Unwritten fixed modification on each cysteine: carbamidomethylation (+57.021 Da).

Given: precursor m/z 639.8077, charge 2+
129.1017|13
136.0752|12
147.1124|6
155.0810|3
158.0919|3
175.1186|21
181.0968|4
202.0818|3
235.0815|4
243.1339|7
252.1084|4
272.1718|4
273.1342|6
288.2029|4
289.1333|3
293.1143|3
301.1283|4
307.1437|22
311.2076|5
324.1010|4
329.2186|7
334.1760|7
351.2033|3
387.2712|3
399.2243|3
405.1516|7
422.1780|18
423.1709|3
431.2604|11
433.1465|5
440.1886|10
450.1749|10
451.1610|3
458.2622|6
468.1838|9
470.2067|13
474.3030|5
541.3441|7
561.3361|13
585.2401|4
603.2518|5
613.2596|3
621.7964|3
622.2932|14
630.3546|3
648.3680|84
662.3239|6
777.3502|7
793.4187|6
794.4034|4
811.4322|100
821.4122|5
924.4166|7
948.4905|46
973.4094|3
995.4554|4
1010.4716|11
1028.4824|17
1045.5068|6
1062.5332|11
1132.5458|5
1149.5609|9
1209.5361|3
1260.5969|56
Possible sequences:
  ESNHYSSSVLR, high, 99%
PTMs: none | Formula: C53H83N17O20 | Monoisotopic mass: 1277.6000 Da | Error: +0.6 ppm | Share of listed intensity explained: 55% | Cleavages seen: 10 of 10 | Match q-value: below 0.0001 | Precursor neutral mass: 1277.601 Da
Peaks accounted for:
mz,ion
136.0752,Imm-Y
158.0919,y1-NH3
175.1186,y1
202.0818,internal SN
252.1084,internal NH
273.1342,internal HY-CO
288.2029,y2
301.1283,internal HY
387.2712,y3
440.1886,a4
450.1749,b4-H2O
451.1610,b4-NH3
468.1838,b4
474.3030,y4
561.3361,y5
630.3546,y6-H2O
648.3680,y6
793.4187,y7-H2O
794.4034,y7-NH3
811.4322,y7
948.4905,y8
973.4094,b9-H2O
1045.5068,y9-NH3
1062.5332,y9
1132.5458,y10-NH3
1149.5609,y10

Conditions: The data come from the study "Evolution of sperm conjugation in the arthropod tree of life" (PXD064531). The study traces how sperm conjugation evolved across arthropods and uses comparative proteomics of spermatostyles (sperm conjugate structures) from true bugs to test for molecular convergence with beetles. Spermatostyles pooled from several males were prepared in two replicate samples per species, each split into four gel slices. Experimental condition: organism: Cuerna striata; material: spermatostyles (pooled from several males); extract: SDS-PAGE gel slice, in-gel tryptic digest; fraction: gel slice 2. Enzyme: trypsin. MS instrument: Orbitrap Fusion Lumos.